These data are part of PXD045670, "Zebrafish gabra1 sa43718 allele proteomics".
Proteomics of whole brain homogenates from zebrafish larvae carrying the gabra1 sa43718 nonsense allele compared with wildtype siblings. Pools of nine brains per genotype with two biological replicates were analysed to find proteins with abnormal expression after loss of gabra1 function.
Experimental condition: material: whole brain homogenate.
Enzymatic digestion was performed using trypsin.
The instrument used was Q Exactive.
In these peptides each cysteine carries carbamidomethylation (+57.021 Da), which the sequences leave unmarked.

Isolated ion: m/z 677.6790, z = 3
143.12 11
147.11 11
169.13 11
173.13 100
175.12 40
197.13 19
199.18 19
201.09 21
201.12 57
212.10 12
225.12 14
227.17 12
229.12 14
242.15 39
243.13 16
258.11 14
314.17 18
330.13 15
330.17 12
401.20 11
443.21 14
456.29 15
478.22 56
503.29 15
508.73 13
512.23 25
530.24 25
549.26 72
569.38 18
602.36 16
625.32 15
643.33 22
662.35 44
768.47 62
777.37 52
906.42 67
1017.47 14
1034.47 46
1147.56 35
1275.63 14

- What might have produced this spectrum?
  SLEAEILQLQEDLASSER (high, 99%)

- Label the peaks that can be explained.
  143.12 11 unassigned
147.11 11 unassigned
169.13 11 unassigned
173.13 100 a2
175.12 40 y1
197.13 19 unassigned
199.18 19 internal-IL-CO
201.09 21 internal-EA
201.12 57 b2
212.10 12 unassigned
225.12 14 internal-LE-H2O
227.17 12 internal-IL
229.12 14 internal-DL
242.15 39 internal-LQ
243.13 16 internal-LE
258.11 14 internal-QE
314.17 18 internal-LEA
330.13 15 internal-EAE
330.17 12 b3
401.20 11 b4
443.21 14 internal-LEAE
456.29 15 unassigned
478.22 56 y4
503.29 15 unassigned
508.73 13 y9-H2O^2
512.23 25 b5-H2O
530.24 25 b5
549.26 72 y5
569.38 18 unassigned
602.36 16 unassigned
625.32 15 b6-H2O
643.33 22 b6
662.35 44 y6
768.47 62 unassigned
777.37 52 y7
906.42 67 y8
1017.47 14 unassigned
1034.47 46 y9
1147.56 35 y10
1275.63 14 unassigned

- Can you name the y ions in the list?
  y1, y4, y5, y6, y7, y8, y9 and y10.